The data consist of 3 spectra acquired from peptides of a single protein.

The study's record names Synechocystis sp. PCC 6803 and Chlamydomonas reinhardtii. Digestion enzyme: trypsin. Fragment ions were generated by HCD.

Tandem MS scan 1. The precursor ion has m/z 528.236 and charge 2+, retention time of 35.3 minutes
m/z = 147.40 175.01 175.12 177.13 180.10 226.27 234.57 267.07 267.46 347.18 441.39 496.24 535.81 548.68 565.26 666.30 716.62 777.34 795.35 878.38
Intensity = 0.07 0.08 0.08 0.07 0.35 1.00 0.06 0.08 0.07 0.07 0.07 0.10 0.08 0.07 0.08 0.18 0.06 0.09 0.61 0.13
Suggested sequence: LM[+15.9949]ETC[+57.0215]MVR (99%)
Fragment assignments:
- 175.12: y1+
- 496.24: p-CH4SO++
- 565.26: y4+
- 666.30: y5+
- 777.34: y6-H2O+
- 795.35: y6+
- 878.38: y7-CH4SO+

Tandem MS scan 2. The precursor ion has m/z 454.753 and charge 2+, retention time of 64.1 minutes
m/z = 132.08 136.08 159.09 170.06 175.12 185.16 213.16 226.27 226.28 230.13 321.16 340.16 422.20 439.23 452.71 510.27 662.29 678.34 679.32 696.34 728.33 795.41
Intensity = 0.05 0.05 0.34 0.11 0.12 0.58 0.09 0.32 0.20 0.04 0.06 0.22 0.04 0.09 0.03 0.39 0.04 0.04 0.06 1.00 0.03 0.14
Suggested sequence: LVWATYR (99%)
Fragment assignments:
- 136.08: Y immonium
- 159.09: W immonium
- 175.12: y1+
- 185.16: a2+
- 213.16: b2+
- 321.16: y2-NH3+
- 340.16: y5-NH3++
- 422.20: y3-NH3+
- 439.23: y3+
- 510.27: y4+
- 678.34: y5-H2O+
- 679.32: y5-NH3+
- 696.34: y5+
- 795.41: y6+

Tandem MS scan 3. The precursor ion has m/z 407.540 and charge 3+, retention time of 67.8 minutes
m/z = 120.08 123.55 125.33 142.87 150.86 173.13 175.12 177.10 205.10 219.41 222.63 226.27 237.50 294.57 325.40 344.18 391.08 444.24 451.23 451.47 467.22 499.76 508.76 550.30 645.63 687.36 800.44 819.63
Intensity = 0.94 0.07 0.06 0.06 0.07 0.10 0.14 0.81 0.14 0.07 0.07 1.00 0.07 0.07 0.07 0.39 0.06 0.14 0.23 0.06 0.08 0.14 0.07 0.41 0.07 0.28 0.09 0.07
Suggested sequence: GFESLHVFER (99%)
Fragment assignments:
- 120.08: F immonium
- 175.12: y1+
- 177.10: a2+
- 205.10: b2+
- 344.18: y5++
- 444.24: y7++
- 451.23: y3+
- 467.22: internal ESLH
- 499.76: y8-H2O++
- 508.76: y8++
- 550.30: y4+
- 687.36: y5+
- 800.44: y6+

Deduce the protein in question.
Uncharacterized protein (CHLRE_10g421300v5, A0A2K3D970, Chlamydomonas reinhardtii).

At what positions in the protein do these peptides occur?
LMETCMVR (177-184), GFESLHVFER (193-202), LVWATYR (235-241).

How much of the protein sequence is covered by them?
25 of the 372 residues, or 7%.